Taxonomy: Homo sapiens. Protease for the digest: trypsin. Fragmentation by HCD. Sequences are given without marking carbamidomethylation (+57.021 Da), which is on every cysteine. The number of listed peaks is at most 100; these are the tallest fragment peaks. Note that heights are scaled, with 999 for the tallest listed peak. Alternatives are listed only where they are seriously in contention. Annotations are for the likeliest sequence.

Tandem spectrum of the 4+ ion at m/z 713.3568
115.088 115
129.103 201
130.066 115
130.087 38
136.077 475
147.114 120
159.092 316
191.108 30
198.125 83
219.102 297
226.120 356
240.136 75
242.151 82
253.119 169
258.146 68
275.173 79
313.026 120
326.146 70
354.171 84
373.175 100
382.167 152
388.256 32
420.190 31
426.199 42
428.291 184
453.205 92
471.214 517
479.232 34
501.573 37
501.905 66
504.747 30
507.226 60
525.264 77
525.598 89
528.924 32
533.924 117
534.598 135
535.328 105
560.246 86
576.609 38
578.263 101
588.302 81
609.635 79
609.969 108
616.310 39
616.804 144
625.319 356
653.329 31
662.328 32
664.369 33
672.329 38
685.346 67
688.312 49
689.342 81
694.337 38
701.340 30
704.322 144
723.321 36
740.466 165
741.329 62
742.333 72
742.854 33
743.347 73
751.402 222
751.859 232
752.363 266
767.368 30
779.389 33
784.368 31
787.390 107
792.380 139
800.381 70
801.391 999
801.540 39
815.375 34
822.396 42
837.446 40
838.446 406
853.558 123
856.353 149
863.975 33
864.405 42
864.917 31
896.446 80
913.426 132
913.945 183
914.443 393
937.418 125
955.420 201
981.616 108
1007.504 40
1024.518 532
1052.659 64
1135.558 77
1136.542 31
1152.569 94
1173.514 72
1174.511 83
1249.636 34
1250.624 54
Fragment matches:
- 129.103: y1-H2O
- 130.087: y1-NH3
- 147.114: y1
- 159.092: imm W
- 198.125: internal PQ-CO
- 226.120: internal PQ
- 240.136: b2-H2O
- 242.151: internal LQ
- 258.146: b2
- 275.173: y2
- 373.175: b3
- 388.256: y3
- 501.573: b13 3+
- 501.905: b13 3+ isotope
- 534.598: b14 3+
- 535.328: y4
- 588.302: b5
- 609.635: b16 3+
- 609.969: b16 3+ isotope
- 616.310: y10-H2O 2+
- 616.804: y10-NH3 2+
- 625.319: y10 2+
- 664.369: y5
- 672.329: b6-NH3
- 685.346: b12-H2O 2+
- 689.342: b6
- 694.337: b12 2+
- 742.854: b13-H2O 2+
- 743.347: b13-NH3 2+
- 751.402: y6
- 751.859: b13 2+
- 752.363: b13 2+ isotope
- 767.368: y13-NH3 2+
- 792.380: b14-H2O 2+
- 801.391: b14 2+
- 838.446: y7
- 896.446: b8-H2O
- 913.945: b16 2+
- 914.443: b16 2+ isotope
- 1007.504: y8-NH3
- 1024.518: y8
- 1135.558: y9-NH3
- 1152.569: y9
- 1249.636: y10
Call: KEDSKTPQKEESDVPQWSSQ(+0.98)FLQK, probability 99%
Molecular formula: C124H192N32O45; Monoisotopic mass: 2849.3719 Da; Bond coverage: 16 of 23; Organism: Homo sapiens; Observed mass: 2849.398 Da